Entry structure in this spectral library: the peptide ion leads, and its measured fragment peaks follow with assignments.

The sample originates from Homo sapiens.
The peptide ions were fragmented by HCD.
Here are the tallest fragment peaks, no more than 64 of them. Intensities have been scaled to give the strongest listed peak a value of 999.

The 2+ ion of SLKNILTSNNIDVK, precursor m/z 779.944
110.071 ... 46
120.081 ... 135
129.065 ... 29
129.102 ... 999 <y1-H2O>
130.086 ... 70 <y1-NH3>
133.043 ... 25
136.075 ... 65
147.112 ... 158 <y1>
169.133 ... 33
173.128 ... 154 <a2>
175.119 ... 45
186.123 ... 27
191.117 ... 26
197.128 ... 26
200.139 ... 35 <internal NI-CO>
201.123 ... 48 <b2>
208.107 ... 24
226.119 ... 36
228.134 ... 59 <internal NI>
242.185 ... 29 <internal LK>
243.145 ... 32 <internal KN>
244.165 ... 66
246.181 ... 245 <y2>
310.212 ... 26
311.207 ... 36 <b3-H2O>
329.217 ... 57 <b3>
332.134 ... 28
341.217 ... 34 <internal NIL>
356.228 ... 60 <internal LKN>
361.207 ... 101 <y3>
425.250 ... 42 <b4-H2O>
426.235 ... 65 <b4-NH3>
443.260 ... 195 <b4>
469.313 ... 40 <internal LKNI>
474.293 ... 27 <y4>
511.329 ... 24
528.349 ... 34 <a5>
539.319 ... 41 <b5-NH3>
556.344 ... 151 <b5>
571.301 ... 27
588.334 ... 47 <y5>
645.283 ... 31
669.428 ... 52 <b6>
671.369 ... 28 <y12-NH3++>
679.884 ... 105 <y12++>
702.379 ... 32 <y6>
736.352 ... 43
758.369 ... 32
771.431 ... 66 <prec-NH3++>
789.409 ... 100 <y7>
792.900 ... 65
842.427 ... 55
890.455 ... 216 <y8>
898.977 ... 61
949.015 ... 25
985.517 ... 32
997.039 ... 110
1003.540 ... 303 <y9>
1040.554 ... 36
1113.581 ... 25
1116.626 ... 115 <y10>
1213.648 ... 26 <y11-NH3>
1230.667 ... 185 <y11>
1313.697 ... 38 <b12>
Confidence in the match: very high, 99%

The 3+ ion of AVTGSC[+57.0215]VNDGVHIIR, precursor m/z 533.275
110.071 ... 122 <imm. H>
120.081 ... 169
129.102 ... 240
131.081 ... 59 <internal TG-CO>
133.043 ... 160 <imm. C(cam)>
136.075 ... 123
143.118 ... 999 <a2>
146.092 ... 29
147.112 ... 39
157.133 ... 167
159.076 ... 136 <internal TG>
171.112 ... 365 <b2>
173.128 ... 48 <internal VT-CO>
175.119 ... 190 <y1>
185.128 ... 75
197.127 ... 18
201.123 ... 45 <internal VT>
215.138 ... 116
219.148 ... 41
228.097 ... 30 <internal TGS-H2O>
232.111 ... 91 <internal C[+57.0215]V-CO>
239.113 ... 33
245.122 ... 18
246.107 ... 39 <internal TGS>
248.070 ... 89 <internal SC[+57.0215]>
249.158 ... 67
256.129 ... 37
257.124 ... 51
258.108 ... 46
260.106 ... 49 <internal C[+57.0215]V>
262.139 ... 33
269.675 ... 96 <y4++>
272.160 ... 37 <b3>
287.078 ... 81 <internal GSC[+57.0215]-H2O>
288.202 ... 165 <y2>
297.118 ... 19
305.090 ... 41 <internal GSC[+57.0215]>
313.150 ... 42
334.137 ... 53
347.721 ... 70 <y6++>
388.128 ... 42
401.287 ... 147 <y3>
406.139 ... 31 <internal TGSC[+57.0215]>
412.237 ... 58
436.886 ... 31
462.255 ... 77 <y8++>
470.901 ... 38
511.789 ... 114 <y9++>
538.345 ... 291 <y4>
583.293 ... 30 <y10-NH3++>
591.805 ... 51 <y10++>
613.787 ... 28
635.322 ... 60 <y11++>
655.320 ... 19 <y12-NH3++>
663.832 ... 55 <y12++>
678.747 ... 18
694.433 ... 251 <y6>
714.357 ... 66 <y13++>
809.462 ... 119 <y7>
823.467 ... 38
851.391 ... 38
923.503 ... 369 <y8>
980.431 ... 46
1022.567 ... 137 <y9>
Confidence in the match: very high, 99%

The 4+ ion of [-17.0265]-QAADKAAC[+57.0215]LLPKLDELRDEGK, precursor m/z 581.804
116.016 ... 80
120.081 ... 379
129.102 ... 992 <y1-H2O>
130.086 ... 105 <y1-NH3>
133.043 ... 413 <imm. C(cam)>
136.075 ... 72
147.112 ... 122 <y1>
155.081 ... 68 <a2>
203.102 ... 70
204.134 ... 292 <y2>
213.086 ... 85
218.059 ... 76
219.112 ... 83
226.120 ... 97 <a3>
226.154 ... 332 <internal PK>
231.096 ... 136
231.113 ... 127
233.164 ... 135
249.123 ... 362 <b5++>
259.107 ... 112
261.159 ... 66
272.171 ... 253
277.117 ... 101
302.134 ... 165
315.165 ... 140 <y3-H2O>
333.176 ... 100 <y3>
339.239 ... 96 <internal LPK>
342.143 ... 81
345.705 ... 292
359.198 ... 276 <y6++>
360.155 ... 145
400.172 ... 80 <b8++>
409.229 ... 212
423.719 ... 92 <y7++>
433.901 ... 274 <y11+++>
467.290 ... 263
471.186 ... 135
489.197 ... 87
510.773 ... 134
522.316 ... 98
537.774 ... 149 <y9++>
542.224 ... 89
560.233 ... 78
568.273 ... 104 <b6>
584.309 ... 105
586.301 ... 100
593.354 ... 80
601.821 ... 198 <y10++>
639.308 ... 165 <b7>
641.342 ... 99 <y11-H2O++>
650.347 ... 999 <y11++>
690.402 ... 755
706.890 ... 73 <y12++>
707.396 ... 79 <y12++ M+1>
708.331 ... 118
799.338 ... 275 <b8>
846.426 ... 77 <y7>
850.431 ... 104
907.454 ... 381
912.422 ... 202 <b9>
961.453 ... 132 <y8>
967.519 ... 84
1020.538 ... 104
1074.538 ... 255 <y9>
Confidence in the match: very high, 99%

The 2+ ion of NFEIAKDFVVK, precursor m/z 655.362
110.071 ... 153
120.081 ... 566 <imm. F>
129.102 ... 455 <y1-H2O>
130.065 ... 136
130.086 ... 322 <y1-NH3>
133.043 ... 134
136.075 ... 657
147.112 ... 538 <y1>
157.133 ... 119 <internal IA-CO>
159.092 ... 95
175.086 ... 62
185.128 ... 56 <internal IA>
200.139 ... 102 <internal AK>
215.139 ... 68
217.097 ... 155
228.134 ... 57
233.091 ... 80
234.123 ... 999 <a2>
245.092 ... 127 <b2-NH3>
246.181 ... 321 <y2>
249.124 ... 54 <internal FE-CO>
261.086 ... 60
262.118 ... 732 <b2>
269.160 ... 70
277.117 ... 107 <internal FE>
278.113 ... 193
284.137 ... 57
301.149 ... 69
362.169 ... 104 <internal DFV>
374.133 ... 90 <b3-NH3>
391.159 ... 563 <b3>
460.283 ... 55 <y8++>
490.268 ... 72 <internal KDFV>
492.317 ... 170 <y4>
504.246 ... 57 <b4>
515.800 ... 87 <y9-H2O++>
524.806 ... 110 <y9++>
555.249 ... 56
556.257 ... 58
561.300 ... 114
586.331 ... 68
589.336 ... 79 <y5-H2O>
595.321 ... 72
598.338 ... 118 <y10++>
603.331 ... 120
607.345 ... 152 <y5>
646.846 ... 82 <prec-NH3++>
660.369 ... 82
671.425 ... 62
674.387 ... 84
735.436 ... 133 <y6>
741.326 ... 72
742.331 ... 84
803.427 ... 57
806.475 ... 441 <y7>
818.402 ... 73 <b7>
890.406 ... 82
895.532 ... 72
919.560 ... 344 <y8>
965.467 ... 92 <b8>
1030.591 ... 66 <y9-H2O>
1048.603 ... 281 <y9>
1064.537 ... 71 <b9>
1076.556 ... 115
Confidence in the match: very high, 99%

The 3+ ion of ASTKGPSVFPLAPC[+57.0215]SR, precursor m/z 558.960
110.072 ... 41
115.087 ... 42
120.081 ... 999 <imm. F>
129.102 ... 186
130.065 ... 21
130.086 ... 32
133.043 ... 31 <imm. C(cam)>
136.076 ... 190
141.102 ... 20
143.082 ... 21
147.113 ... 31
155.082 ... 21 <internal GP>
159.092 ... 42
170.060 ... 23
173.129 ... 22
175.119 ... 77 <y1>
183.149 ... 243 <internal PL-CO>
199.180 ... 19
201.124 ... 20
211.144 ... 169 <internal PL>
212.102 ... 18
217.133 ... 35 <internal FP-CO>
245.128 ... 34 <internal FP>
249.159 ... 39
258.090 ... 36 <internal PC[+57.0215]>
260.120 ... 84 <b3>
262.151 ... 21 <y2>
282.181 ... 89 <internal PLA>
295.639 ... 21 <y5++>
323.172 ... 21
341.183 ... 22 <internal GPSV>
400.707 ... 139 <y7++>
422.180 ... 29 <y3>
424.237 ... 26
428.223 ... 20
451.267 ... 22
459.203 ... 18
469.278 ... 60
502.207 ... 58 <y4-NH3>
519.234 ... 479 <y4>
521.230 ... 19
540.276 ... 18
552.314 ... 37
555.361 ... 35
570.324 ... 53
573.242 ... 21 <y5-NH3>
590.271 ... 361 <y5>
611.317 ... 37 <b7-H2O>
616.347 ... 39
622.398 ... 18
629.323 ... 54 <b7>
692.385 ... 18
699.383 ... 24
700.399 ... 29 <a8>
703.354 ... 211 <y6>
710.383 ... 68 <b8-H2O>
717.397 ... 31
725.857 ... 26
728.393 ... 192 <b8>
783.383 ... 20 <y7-NH3>
800.407 ... 531 <y7>
857.453 ... 35 <b9-H2O>
875.461 ... 105 <b9>
947.471 ... 24 <y8>
Confidence in the match: very high, 99%